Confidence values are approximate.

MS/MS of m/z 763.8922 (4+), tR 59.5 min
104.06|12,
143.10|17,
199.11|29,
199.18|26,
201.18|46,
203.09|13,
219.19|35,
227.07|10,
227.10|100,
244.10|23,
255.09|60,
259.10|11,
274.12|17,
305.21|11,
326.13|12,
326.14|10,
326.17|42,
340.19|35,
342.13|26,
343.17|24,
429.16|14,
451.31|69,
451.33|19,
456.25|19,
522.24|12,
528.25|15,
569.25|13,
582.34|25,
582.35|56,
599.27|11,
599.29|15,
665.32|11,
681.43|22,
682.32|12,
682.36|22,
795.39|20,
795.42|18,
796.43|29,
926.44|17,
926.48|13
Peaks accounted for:
* 451.31 = y1
* 582.35 = y2
* 326.17 = int. PEV
* 340.19 = int. PEL
* 342.13 = int. DPE
* 199.18 = a2
* 681.43 = y3
* 456.25 = b4
* 795.42 = b7
* 274.12 = int. MAA
* 429.16 = int. SDPE
* 926.48 = b8
* 104.06 = immonium M
* 665.32 = b6-NH3
Hits:
1. ILNDPELMAAFSDPEVMAALQDVMK[+304.2054] (confidence 0.90)
Error: +4.0 ppm
Explained intensity: 38%
Bond coverage: 6 of 24
Precursor neutral mass: 3051.540 Da
Order taken from the database: I1-D4, P5-L7, A9-D22

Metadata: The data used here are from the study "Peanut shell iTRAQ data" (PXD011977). organism=Arachis hypogaea. Sample conditions: run type: fraction series; material: shell; extract: high-pH reversed-phase peptide fraction; itraq channels: mixed treatment conditions. Peptides were generated by digestion with trypsin. The spectra were recorded on TripleTOF 5600.